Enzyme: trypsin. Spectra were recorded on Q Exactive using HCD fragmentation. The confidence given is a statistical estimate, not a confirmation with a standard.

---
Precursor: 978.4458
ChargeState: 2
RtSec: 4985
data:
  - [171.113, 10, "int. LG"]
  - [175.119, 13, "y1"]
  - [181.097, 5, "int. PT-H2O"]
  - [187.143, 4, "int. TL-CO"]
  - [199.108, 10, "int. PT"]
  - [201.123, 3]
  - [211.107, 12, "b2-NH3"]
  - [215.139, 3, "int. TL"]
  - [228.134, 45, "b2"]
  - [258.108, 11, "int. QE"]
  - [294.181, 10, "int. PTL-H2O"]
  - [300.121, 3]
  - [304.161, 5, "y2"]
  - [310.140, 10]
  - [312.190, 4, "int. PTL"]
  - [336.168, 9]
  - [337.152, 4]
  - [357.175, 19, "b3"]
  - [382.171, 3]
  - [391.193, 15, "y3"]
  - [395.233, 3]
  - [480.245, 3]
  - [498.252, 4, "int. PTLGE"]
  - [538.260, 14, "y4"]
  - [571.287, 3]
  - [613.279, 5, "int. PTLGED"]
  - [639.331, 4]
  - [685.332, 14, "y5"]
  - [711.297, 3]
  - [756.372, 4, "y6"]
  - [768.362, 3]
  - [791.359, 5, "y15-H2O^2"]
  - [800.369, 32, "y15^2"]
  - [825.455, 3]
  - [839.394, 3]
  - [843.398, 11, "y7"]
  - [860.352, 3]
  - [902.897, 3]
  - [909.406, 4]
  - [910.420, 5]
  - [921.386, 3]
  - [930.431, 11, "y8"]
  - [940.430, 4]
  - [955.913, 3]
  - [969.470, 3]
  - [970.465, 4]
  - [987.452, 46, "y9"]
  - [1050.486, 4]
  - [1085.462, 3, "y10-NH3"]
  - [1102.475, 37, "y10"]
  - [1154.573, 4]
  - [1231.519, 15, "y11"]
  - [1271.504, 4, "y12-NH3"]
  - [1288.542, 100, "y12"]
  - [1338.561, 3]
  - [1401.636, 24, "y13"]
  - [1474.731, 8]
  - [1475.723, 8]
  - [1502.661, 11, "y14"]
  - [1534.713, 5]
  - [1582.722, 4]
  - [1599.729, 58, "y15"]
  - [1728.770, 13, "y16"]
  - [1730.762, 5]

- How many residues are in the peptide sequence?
  Residues: 18.

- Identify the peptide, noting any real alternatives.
  VQEPTLGEDGSSAFFSER
Reliability: 90%
Other possibilities: none found

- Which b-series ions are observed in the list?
  b2 and b3.